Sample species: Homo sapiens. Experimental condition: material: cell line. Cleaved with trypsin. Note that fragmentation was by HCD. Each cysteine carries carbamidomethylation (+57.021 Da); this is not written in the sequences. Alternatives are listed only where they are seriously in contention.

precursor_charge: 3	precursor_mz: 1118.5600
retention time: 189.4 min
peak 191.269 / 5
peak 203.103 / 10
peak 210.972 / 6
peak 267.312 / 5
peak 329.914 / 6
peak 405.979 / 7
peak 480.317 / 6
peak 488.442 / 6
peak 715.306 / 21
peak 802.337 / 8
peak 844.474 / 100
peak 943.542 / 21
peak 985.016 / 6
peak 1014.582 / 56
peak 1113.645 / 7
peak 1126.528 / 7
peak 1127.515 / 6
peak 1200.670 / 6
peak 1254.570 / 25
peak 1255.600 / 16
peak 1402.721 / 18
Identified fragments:
* 715.306 = b7
* 802.337 = b8
* 844.474 = y8
* 943.542 = y9
* 1014.582 = y10
* 1113.645 = y11
* 1126.528 = b11
* 1200.670 = y12
* 1254.570 = b12
* 1402.721 = y14
Possible identities:
- SCSPSPVSPQVQPQAADTISDSVAVPASLLGMR at M+1 [high]
Modifications: only the fixed ones
Elemental formula: C141H234N40O50S2
Theoretical neutral mass: 3351.6439 Da
Share of listed intensity explained: 77%
Bonds covered: 10 of 32
Protein match: Anillin (ANLN, Q9NQW6)
Order not fixed by the main ion series: S1-V7, P9-V11, P13-I19, S20-D21, P26-R33